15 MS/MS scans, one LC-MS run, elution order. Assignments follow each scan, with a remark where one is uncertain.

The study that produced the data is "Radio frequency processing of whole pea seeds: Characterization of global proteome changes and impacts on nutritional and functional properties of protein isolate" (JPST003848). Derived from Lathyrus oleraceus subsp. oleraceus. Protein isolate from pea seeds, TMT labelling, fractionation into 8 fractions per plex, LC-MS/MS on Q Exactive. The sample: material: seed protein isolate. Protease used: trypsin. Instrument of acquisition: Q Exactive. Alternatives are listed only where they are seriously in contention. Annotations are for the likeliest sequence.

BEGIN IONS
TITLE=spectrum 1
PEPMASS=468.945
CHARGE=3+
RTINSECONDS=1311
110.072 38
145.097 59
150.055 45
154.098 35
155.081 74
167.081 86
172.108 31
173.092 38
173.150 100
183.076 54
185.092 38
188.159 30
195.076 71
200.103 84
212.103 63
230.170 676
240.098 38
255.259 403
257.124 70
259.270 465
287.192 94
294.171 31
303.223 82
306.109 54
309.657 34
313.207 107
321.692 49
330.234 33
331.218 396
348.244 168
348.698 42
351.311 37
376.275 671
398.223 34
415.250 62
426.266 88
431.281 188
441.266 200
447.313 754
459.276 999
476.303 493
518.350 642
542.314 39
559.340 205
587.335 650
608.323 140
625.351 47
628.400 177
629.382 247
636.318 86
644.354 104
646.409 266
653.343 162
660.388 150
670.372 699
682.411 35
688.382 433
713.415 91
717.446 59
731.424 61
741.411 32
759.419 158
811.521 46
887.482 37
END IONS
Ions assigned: b2 at 459.276, y2 at 447.313, b4-H2O at 670.372, intact tag at 230.170, y1 at 376.275, b3 at 587.335, y3 at 518.350, b4 at 688.382, b1 at 331.218, y4 at 646.409, y4-NH3 at 629.382, a3 at 559.340, b2-H2O at 441.266, a2 at 431.281, y4-H2O at 628.400, b5 at 759.419, a4 at 660.388, int AQ at 200.103, a1 at 303.223, int TA-H2O at 155.081, int QQ at 257.124, a5 at 731.424, int TA-CO at 145.097, y5 at 717.446, int TA at 173.092, b6 at 887.482, b5-H2O at 741.411, int AQ-CO at 172.108
Rank 1: [TMT6plex]-TQQTAQAAK[TMT6plex]
Match probability: 99%

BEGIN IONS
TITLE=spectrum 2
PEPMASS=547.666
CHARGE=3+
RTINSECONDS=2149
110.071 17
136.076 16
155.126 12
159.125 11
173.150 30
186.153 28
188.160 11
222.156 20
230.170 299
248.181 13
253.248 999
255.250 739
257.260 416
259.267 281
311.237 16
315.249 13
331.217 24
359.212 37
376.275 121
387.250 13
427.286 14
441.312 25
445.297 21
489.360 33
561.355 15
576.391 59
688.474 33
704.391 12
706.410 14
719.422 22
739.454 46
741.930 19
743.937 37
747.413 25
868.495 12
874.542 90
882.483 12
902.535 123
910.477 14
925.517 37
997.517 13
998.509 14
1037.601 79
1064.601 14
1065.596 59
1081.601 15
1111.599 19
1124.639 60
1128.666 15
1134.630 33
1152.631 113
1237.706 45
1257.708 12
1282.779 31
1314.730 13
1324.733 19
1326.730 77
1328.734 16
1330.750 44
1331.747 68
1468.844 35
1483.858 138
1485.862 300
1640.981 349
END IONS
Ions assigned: p at 1640.981, intact tag at 230.170, b4 at 902.535, y1 at 376.275, b6 at 1152.631, a4 at 874.542, a5 at 1037.601, a6 at 1124.639, b5 at 1065.596, y3 at 576.391, y4 at 739.454, b1 at 359.212, y6 at 925.517, a2 at 688.474, y2 at 489.360, y7 at 1282.779, a1 at 331.217, immonium Y at 136.076, b3++ at 387.250, y5 at 868.495
Rank 1: [TMT6plex]-EK[TMT6plex]GEYSIK[TMT6plex]
Match probability: 65%
Close rivals: [TMT6plex]-EK[TMT6plex]GEYSLK[TMT6plex] (20%)
The I/L forms fit the peaks equally well.

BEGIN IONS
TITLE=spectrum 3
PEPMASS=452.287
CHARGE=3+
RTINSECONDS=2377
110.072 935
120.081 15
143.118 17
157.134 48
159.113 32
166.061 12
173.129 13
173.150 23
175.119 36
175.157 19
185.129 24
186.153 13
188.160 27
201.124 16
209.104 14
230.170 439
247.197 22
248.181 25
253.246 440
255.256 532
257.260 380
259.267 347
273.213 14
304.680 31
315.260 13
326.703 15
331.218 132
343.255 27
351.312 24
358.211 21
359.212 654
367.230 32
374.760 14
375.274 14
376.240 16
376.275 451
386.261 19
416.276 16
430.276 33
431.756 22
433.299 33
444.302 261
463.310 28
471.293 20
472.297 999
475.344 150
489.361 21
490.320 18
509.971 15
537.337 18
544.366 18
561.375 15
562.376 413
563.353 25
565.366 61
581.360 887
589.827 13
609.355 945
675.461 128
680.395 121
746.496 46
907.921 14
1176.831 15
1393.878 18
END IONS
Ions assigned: b2 at 472.297, b3 at 609.355, immonium H at 110.072, a3 at 581.360, b1 at 359.212, y1 at 376.275, intact tag at 230.170, y3 at 562.376, a2 at 444.302, y2 at 475.344, a1 at 331.218, y4 at 675.461, b4 at 680.395, int AL-CO at 157.134, y5 at 746.496, int AL at 185.129, b6-H2O++ at 431.756, y3-H2O at 544.366, int LS at 201.124, int HA at 209.104, int LS-CO at 173.129
Rank 1: [TMT6plex]-EIHALSVK[TMT6plex]
Match probability: 99%

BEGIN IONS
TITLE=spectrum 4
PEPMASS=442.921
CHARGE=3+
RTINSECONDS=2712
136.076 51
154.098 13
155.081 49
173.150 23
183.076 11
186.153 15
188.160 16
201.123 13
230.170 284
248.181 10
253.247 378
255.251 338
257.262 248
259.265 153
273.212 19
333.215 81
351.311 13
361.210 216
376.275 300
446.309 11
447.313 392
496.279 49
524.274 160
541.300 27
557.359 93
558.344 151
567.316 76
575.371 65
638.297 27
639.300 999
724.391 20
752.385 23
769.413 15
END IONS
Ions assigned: b3 at 639.300, y2 at 447.313, y1 at 376.275, intact tag at 230.170, b1 at 361.210, b2 at 524.274, y3-NH3 at 558.344, y3-H2O at 557.359, a1 at 333.215, y3 at 575.371, immonium Y at 136.076, a2 at 496.279, b4 at 752.385, a4 at 724.391
Rank 1: [TMT6plex]-MYDIQAK[TMT6plex]
Match probability: 99%

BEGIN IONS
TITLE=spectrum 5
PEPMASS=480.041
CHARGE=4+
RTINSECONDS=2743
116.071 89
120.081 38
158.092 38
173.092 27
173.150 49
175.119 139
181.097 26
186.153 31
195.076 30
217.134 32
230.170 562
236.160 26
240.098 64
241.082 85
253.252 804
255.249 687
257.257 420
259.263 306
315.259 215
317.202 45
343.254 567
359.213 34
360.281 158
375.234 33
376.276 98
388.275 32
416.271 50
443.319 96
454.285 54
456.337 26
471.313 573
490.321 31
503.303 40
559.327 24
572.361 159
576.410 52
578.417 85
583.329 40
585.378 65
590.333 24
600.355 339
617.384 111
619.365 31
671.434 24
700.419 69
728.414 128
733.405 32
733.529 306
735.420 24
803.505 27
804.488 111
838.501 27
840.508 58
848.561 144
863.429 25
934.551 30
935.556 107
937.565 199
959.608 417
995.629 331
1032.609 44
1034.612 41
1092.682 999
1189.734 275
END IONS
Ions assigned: y5 at 1092.682, b2 at 471.313, b1 at 343.254, intact tag at 230.170, b3 at 600.355, y4 at 995.629, y2 at 733.529, y6 at 1189.734, a1 at 315.259, a3 at 572.361, y3 at 848.561, b4 at 728.414, y1 at 376.276, a2 at 443.319, a4 at 700.419, b2-NH3 at 454.285, y3-NH3++ at 416.271, b3-NH3 at 583.329, immonium F at 120.081
Rank 1: [TMT6plex]-LQEQPPFDK[TMT6plex]K[TMT6plex]
Match probability: 99%

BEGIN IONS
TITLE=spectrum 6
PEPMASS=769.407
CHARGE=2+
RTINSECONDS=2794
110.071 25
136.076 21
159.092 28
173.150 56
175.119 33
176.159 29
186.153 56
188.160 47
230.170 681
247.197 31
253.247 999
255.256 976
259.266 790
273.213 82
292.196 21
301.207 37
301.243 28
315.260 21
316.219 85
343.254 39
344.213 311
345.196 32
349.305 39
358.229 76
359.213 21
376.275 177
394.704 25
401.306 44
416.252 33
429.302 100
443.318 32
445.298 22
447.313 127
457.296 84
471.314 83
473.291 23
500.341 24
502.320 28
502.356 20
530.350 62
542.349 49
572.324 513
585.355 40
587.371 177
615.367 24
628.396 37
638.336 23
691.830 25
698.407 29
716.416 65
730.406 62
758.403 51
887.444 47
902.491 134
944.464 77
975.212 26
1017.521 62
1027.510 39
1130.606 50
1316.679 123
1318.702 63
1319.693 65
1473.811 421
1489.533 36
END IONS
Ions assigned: intact tag at 230.170, b3 at 572.324, b1 at 344.213, y1 at 376.275, y4-CH4SO at 587.371, y6-CH4SO at 902.491, y2 at 447.313, a2 at 429.302, a1 at 316.219, b2 at 457.296, b6 at 944.464, y5-CH4SO at 716.416, y7-CH4SO at 1017.521, a4 at 730.406, y3-CH4SO at 530.350, b4 at 758.403, y8-CH4SO at 1130.606, b5 at 887.444, b7-CH4SO at 1027.510, immonium W at 159.092
Rank 1: [TMT6plex]-NIDWEGM[Oxidation]AK[TMT6plex]
Match probability: 99%

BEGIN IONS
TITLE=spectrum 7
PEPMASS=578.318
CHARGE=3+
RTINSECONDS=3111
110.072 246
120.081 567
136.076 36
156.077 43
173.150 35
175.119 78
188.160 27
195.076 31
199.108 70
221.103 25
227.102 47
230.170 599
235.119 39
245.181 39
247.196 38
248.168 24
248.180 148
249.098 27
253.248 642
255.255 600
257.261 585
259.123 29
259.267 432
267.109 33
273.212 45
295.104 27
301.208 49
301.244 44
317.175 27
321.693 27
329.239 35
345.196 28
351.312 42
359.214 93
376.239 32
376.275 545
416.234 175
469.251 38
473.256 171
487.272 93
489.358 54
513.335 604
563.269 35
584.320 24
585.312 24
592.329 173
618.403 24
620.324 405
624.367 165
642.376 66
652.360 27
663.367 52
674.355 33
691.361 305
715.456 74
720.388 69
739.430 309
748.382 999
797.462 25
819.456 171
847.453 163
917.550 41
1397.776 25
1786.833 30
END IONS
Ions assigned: b6 at 748.382, y2 at 513.335, intact tag at 230.170, immonium F at 120.081, y1 at 376.275, b4 at 620.324, y4 at 739.430, b5 at 691.361, immonium H at 110.072, b2 at 416.234, a4 at 592.329, a7 at 819.456, b3 at 473.256, y3-H2O at 624.367, b7 at 847.453, int PE-CO at 199.108, a6 at 720.388, y3 at 642.376, a5 at 663.367, b1 at 301.208, int PE at 227.102, a1 at 273.212, int EH at 267.109, y3++ at 321.693, int EH-H2O at 249.098
Rank 1: [TMT6plex]-ADGFAGVFPEHK[TMT6plex]
Match probability: 99%

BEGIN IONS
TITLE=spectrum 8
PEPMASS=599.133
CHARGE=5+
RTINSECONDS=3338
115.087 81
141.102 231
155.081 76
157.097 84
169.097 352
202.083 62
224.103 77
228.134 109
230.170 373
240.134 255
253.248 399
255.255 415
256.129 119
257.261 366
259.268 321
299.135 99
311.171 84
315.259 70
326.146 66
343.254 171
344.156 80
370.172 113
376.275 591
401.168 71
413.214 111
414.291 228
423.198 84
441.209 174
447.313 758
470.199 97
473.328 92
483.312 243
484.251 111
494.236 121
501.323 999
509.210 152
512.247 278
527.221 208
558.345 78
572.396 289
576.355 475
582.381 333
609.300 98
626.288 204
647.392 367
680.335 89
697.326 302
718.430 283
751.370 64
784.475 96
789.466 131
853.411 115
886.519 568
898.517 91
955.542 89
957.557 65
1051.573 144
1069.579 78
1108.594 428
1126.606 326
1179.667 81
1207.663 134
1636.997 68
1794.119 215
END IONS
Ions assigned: b3 at 501.323, y2 at 447.313, y1 at 376.275, y7 at 886.519, y3 at 576.355, b12-H2O at 1108.594, intact tag at 230.170, y4 at 647.392, int AP at 169.097, b4-H2O at 582.381, b12 at 1126.606, y5 at 718.430, int AAP at 240.134, b3-H2O at 483.312, int AP-CO at 141.102, b2 at 414.291, int PASGGA at 441.209, b1 at 343.254, b11-H2O at 1051.573, b13-H2O at 1207.663, y6 at 789.466, int PAS at 256.129, int PASGG at 370.172, int GVA at 228.134, int PSGG at 299.135, b6 at 784.475, a3 at 473.328, b8 at 898.517, b9 at 955.542, int GV at 157.097, int AAPA at 311.171, y3-H2O at 558.345, b11 at 1069.579, a1 at 315.259, y8 at 957.557, int SGG at 202.083
Rank 1: [TMT6plex]-LASVPSGGGGGGVAVGAAPASGGAAPAAAEAK[TMT6plex]
Match probability: 99%

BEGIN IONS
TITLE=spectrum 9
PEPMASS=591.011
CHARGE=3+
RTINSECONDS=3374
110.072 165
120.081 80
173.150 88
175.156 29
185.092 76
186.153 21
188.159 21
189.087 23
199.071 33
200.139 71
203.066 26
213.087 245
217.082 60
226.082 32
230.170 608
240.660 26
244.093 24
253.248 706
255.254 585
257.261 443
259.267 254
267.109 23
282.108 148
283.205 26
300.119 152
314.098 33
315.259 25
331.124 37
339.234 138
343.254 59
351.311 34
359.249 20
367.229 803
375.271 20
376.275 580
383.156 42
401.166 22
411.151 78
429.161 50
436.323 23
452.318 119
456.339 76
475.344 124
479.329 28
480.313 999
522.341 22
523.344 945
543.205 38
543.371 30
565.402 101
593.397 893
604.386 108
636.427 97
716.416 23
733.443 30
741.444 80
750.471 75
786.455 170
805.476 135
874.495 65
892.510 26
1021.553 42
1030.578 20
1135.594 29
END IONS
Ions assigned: b2 at 480.313, y2 at 523.344, b3 at 593.397, b1 at 367.229, intact tag at 230.170, y1 at 376.275, int PD at 213.087, immonium H at 110.072, int PDS at 300.119, int PDS-H2O at 282.108, a1 at 339.234, b5 at 805.476, a2 at 452.318, a3 at 565.402, y3 at 636.427, immonium F at 120.081, int PD-CO at 185.092, y4 at 750.471, b6-H2O at 874.495, int SE at 217.082, int PDSE at 429.161, b7 at 1021.553, int PDSEN at 543.205, int SEN at 331.124, int SE-H2O at 199.071, int EN-H2O at 226.082, y4-NH3 at 733.443, b8 at 1135.594, int DS at 203.066, b6 at 892.510, b2++ at 240.660, int EN at 244.093, int SE-CO at 189.087, y1-NH3 at 359.249
Rank 1: [TMT6plex]-HLLPDSENIFK[TMT6plex]
Match probability: 99%

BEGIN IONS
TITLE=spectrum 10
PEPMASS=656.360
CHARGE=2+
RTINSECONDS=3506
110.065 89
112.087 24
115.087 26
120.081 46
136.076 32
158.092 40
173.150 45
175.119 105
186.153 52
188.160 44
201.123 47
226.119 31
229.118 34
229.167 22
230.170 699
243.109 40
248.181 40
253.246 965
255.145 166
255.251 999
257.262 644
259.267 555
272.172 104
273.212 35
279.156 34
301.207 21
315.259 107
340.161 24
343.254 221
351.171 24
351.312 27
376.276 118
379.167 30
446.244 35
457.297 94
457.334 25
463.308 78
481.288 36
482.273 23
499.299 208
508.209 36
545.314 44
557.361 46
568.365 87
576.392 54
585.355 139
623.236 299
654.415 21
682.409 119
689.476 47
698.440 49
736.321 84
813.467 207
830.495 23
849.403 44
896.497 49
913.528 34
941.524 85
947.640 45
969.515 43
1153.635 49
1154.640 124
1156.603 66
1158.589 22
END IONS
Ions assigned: intact tag at 230.170, b3 at 623.236, y1 at 376.276, b4 at 736.321, y2 at 463.308, y3 at 576.392, y4 at 689.476, b5 at 849.403, b2 at 508.209, b1 at 379.167, a1 at 351.171
Rank 1: [+229.1629]-C[+45.9877]EDILSK[+229.1629]
Match probability: 90%

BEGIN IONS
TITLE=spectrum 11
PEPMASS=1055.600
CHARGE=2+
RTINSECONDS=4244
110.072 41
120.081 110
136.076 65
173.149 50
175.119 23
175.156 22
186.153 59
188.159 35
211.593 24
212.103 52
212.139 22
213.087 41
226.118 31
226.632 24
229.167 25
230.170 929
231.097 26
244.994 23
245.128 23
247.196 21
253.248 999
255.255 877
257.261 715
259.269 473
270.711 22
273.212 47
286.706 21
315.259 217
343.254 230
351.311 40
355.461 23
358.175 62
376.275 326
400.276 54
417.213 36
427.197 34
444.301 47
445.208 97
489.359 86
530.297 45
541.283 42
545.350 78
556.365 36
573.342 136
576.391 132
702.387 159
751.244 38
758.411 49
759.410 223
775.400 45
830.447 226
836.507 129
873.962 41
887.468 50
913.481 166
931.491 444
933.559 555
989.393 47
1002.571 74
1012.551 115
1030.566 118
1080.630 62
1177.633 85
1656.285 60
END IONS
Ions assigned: intact tag at 230.170, y6 at 933.559, b7 at 931.491, y1 at 376.275, b1 at 343.254, b6 at 830.447, b5 at 759.410, a1 at 315.259, b7-H2O at 913.481, b4 at 702.387, b3 at 573.342, y3 at 576.391, y5 at 836.507, b8 at 1030.566, b8-H2O at 1012.551, immonium F at 120.081, int PPYS at 445.208, y2 at 489.359, b9 at 1177.633, a3 at 545.350, a8 at 1002.571, immonium Y at 136.076, y7 at 1080.630, int PPY at 358.175, b2 at 444.301, int TE-H2O at 213.087, int TE at 231.097, int FP at 245.128
Rank 1: [TMT6plex]-ITEEGATVFPPYSLK[TMT6plex]
Match probability: 99%

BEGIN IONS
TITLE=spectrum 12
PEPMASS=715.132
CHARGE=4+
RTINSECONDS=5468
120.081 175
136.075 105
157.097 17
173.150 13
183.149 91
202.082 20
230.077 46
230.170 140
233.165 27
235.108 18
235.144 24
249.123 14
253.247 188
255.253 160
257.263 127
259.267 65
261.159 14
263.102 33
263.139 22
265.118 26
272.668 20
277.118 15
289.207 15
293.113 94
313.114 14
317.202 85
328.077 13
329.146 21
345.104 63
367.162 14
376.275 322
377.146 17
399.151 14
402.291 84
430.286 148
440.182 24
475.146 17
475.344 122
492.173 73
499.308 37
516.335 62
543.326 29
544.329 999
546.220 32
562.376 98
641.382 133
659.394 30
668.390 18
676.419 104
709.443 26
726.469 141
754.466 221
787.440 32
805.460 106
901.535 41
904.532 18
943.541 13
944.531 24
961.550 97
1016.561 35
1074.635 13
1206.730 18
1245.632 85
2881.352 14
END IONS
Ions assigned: b3 at 544.329, y1 at 376.275, b5 at 754.466, immonium F at 120.081, b2 at 430.286, a5 at 726.469, intact tag at 230.170, b4 at 641.382, y2 at 475.344, y5 at 805.460, immonium Y at 136.075, y4 at 676.419, y3 at 562.376, y7 at 961.550, int YE at 293.113, b1 at 317.202, b9 at 1245.632, a2 at 402.291, int FDND at 492.173, int DND at 345.104, a3 at 516.335, int DN at 230.077, b6 at 901.535, b7 at 1016.561, int FD at 263.102, y4-NH3 at 659.394, int IF-CO at 233.165, int YE-CO at 265.118, y7-NH3 at 944.531, int YEF at 440.182, int VY-CO at 235.144, int VY at 263.139, int NDV at 329.146, int NS at 202.082, y6 at 904.532, int FD-CO at 235.108, int FDN at 377.146, int GV at 157.097, int EF at 277.118, a1 at 289.207, int IF at 261.159, int EF-CO at 249.123, y8 at 1074.635, y7-H2O at 943.541
Rank 1: [TMT6plex]-SINPIFDNDVYEFLGVENSVK[TMT6plex]
Match probability: 99%

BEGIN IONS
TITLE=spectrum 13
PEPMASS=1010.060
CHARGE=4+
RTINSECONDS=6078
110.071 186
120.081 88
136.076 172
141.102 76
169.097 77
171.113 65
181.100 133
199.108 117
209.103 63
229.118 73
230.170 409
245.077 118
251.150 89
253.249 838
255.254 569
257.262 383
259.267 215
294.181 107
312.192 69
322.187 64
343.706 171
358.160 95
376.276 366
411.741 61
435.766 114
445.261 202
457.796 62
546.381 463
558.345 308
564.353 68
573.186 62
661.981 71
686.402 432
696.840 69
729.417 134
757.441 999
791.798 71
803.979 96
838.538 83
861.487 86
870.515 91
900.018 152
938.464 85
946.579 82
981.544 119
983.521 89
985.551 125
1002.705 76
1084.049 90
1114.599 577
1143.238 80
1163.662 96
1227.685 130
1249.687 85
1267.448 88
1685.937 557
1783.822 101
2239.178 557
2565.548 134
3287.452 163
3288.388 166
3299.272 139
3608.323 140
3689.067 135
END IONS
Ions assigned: b6 at 757.441, b9 at 1114.599, y3 at 546.381, b5 at 686.402, intact tag at 230.170, y1 at 376.276, b4 at 558.345, b3 at 445.261, immonium H at 110.071, b10 at 1227.685, b8 at 985.551, int PTL-H2O at 294.181, y11++ at 803.979, int IDE at 358.160, b7 at 870.515, y14++ at 983.521, y12++ at 861.487, y10 at 1249.687, y7 at 946.579, int PTL at 312.192, int LHA at 322.187
Rank 1: [TMT6plex]-SAGLQAIDEIVPTLLHALEDDK[TMT6plex]TSDTALDGLK[TMT6plex]
Match probability: 90%

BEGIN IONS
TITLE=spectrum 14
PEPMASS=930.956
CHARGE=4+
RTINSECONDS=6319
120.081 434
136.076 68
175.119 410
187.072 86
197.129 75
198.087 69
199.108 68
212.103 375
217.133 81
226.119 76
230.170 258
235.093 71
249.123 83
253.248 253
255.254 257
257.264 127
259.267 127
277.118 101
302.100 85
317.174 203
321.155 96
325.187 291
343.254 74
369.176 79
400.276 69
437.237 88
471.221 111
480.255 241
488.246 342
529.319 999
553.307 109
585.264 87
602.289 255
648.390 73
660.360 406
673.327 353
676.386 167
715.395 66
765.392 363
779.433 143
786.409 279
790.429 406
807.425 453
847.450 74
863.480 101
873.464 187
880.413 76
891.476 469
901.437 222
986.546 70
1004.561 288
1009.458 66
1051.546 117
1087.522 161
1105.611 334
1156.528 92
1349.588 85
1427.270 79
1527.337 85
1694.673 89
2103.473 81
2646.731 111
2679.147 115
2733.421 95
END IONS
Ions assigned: b3 at 529.319, b6 at 891.476, immonium F at 120.081, y1 at 175.119, b5 at 790.429, int PN at 212.103, y6 at 673.327, y4 at 488.246, b8 at 1105.611, int PNL at 325.187, b7 at 1004.561, y7 at 786.409, intact tag at 230.170, y5 at 602.289, y8 at 901.437, b6-H2O at 873.464, b4 at 676.386, y9 at 1087.522, y4-NH3 at 471.221, int EF at 277.118, a6 at 863.480, y5-NH3 at 585.264, int GE at 187.072, y11 at 1349.588, int EDG at 302.100, int EF-CO at 249.123, a4 at 648.390, b7-H2O at 986.546, b2 at 400.276, int TP at 199.108
Rank 1: [+229.1629]-GLEFNTITPNLLASGAEDGEIC[+45.9877]IWDLANPSER
Match probability: 90%

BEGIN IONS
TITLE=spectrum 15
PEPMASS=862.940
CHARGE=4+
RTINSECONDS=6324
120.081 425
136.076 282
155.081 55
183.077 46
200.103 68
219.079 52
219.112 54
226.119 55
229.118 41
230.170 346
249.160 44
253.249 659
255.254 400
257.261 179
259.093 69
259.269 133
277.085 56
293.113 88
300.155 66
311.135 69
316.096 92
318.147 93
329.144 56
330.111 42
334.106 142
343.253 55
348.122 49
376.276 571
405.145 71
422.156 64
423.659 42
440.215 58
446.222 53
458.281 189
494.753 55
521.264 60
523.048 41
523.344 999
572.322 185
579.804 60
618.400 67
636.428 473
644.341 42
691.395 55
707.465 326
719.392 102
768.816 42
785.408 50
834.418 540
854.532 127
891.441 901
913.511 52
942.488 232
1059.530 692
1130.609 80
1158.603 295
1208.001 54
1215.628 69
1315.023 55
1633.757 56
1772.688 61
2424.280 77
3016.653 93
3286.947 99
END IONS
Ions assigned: y2 at 523.344, b6 at 891.441, b8 at 1059.530, y1 at 376.276, b5 at 834.418, y3 at 636.428, immonium F at 120.081, intact tag at 230.170, y4 at 707.465, b9 at 1158.603, immonium Y at 136.076, b2 at 458.281, b3 at 572.322, int GEM[Oxidation] at 334.106, y5 at 854.532, b4 at 719.392, int M[Oxidation]AV at 318.147, int GEM[Oxidation]-H2O at 316.096, int YE at 293.113, a9 at 1130.609, int GEM[Oxidation]A at 405.145, int EAQ-H2O at 311.135, b10 at 1215.628, int EE at 259.093, int AQ at 200.103, int AVE at 300.155, int YEE at 422.156, int EM[Oxidation] at 277.085, int EAQ at 329.144, int GPA at 226.119, a4 at 691.395, b1 at 343.253, int GP at 155.081, int AF at 219.112, int M[Oxidation]A at 219.079, int EM[Oxidation]A at 348.122, int EM[Oxidation]A-H2O at 330.111, int VE at 229.118
Rank 1: [TMT6plex]-LDNFDGPAVGEM[Oxidation]AVEAQLYEEAFAIFK[TMT6plex]
Match probability: 99%